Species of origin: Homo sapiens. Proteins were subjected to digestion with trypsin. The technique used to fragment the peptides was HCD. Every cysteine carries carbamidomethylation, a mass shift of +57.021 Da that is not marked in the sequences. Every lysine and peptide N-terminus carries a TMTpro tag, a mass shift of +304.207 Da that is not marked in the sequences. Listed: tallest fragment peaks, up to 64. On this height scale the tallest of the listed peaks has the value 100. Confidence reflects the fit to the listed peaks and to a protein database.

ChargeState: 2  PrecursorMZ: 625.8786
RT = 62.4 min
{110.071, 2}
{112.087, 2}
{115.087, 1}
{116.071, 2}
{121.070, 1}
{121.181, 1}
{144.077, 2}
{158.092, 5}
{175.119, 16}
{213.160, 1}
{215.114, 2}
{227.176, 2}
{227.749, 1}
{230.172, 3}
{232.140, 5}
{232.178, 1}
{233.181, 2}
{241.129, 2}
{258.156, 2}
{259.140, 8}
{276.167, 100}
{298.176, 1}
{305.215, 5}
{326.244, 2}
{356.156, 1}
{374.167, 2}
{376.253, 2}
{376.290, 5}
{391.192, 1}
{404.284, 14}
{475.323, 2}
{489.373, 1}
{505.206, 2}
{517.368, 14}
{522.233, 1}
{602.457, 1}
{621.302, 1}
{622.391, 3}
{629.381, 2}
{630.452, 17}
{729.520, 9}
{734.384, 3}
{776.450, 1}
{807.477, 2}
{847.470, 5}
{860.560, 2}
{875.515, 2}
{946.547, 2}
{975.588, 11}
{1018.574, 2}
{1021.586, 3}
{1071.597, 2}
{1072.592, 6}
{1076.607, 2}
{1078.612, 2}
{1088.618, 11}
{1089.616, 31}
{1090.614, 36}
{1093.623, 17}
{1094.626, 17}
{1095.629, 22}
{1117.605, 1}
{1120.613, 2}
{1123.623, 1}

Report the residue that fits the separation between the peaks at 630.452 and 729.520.
The difference is 99.068, which corresponds to valine (V), residue mass 99.068.

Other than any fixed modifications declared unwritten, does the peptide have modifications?
No reportable modification.

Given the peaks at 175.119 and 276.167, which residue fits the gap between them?
For a gap of 101.048, the match is threonine (T), with residue mass 101.048.

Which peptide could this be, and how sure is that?
VLLVMDTR - 99%

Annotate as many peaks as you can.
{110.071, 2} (?)
{112.087, 2} (imm(R-NH3))
{115.087, 1} (?)
{116.071, 2} (?)
{121.070, 1} (?)
{121.181, 1} (?)
{144.077, 2} (?)
{158.092, 5} (y1-NH3)
{175.119, 16} (y1)
{213.160, 1} (int LV)
{215.114, 2} (?)
{227.176, 2} (int LL)
{227.749, 1} (?)
{230.172, 3} (?)
{232.140, 5} (?)
{232.178, 1} (?)
{233.181, 2} (?)
{241.129, 2} (?)
{258.156, 2} (y2-H2O)
{259.140, 8} (y2-NH3)
{276.167, 100} (y2)
{298.176, 1} (?)
{305.215, 5} (cleaved tag)
{326.244, 2} (int LLV)
{356.156, 1} (?)
{374.167, 2} (y3-NH3)
{376.253, 2} (?)
{376.290, 5} (a1)
{391.192, 1} (y3)
{404.284, 14} (b1)
{475.323, 2} (?)
{489.373, 1} (a2)
{505.206, 2} (y4-NH3)
{517.368, 14} (b2)
{522.233, 1} (y4)
{602.457, 1} (a3)
{621.302, 1} (y5)
{622.391, 3} (?)
{629.381, 2} (?)
{630.452, 17} (b3)
{729.520, 9} (b4)
{734.384, 3} (y6)
{776.450, 1} (?)
{807.477, 2} (?)
{847.470, 5} (y7)
{860.560, 2} (b5)
{875.515, 2} (?)
{946.547, 2} (?)
{975.588, 11} (b6)
{1018.574, 2} (?)
{1021.586, 3} (?)
{1071.597, 2} (?)
{1072.592, 6} (?)
{1076.607, 2} (?)
{1078.612, 2} (?)
{1088.618, 11} (?)
{1089.616, 31} (?)
{1090.614, 36} (?)
{1093.623, 17} (?)
{1094.626, 17} (?)
{1095.629, 22} (?)
{1117.605, 1} (?)
{1120.613, 2} (?)
{1123.623, 1} (?)

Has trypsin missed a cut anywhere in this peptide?
Count: 0.

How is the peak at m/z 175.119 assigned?
m/z 175.119, ion y1, the last residue (R), charge 1+.

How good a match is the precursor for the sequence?
The mass error is +3.0 ppm, as the calculated m/z is 625.8767.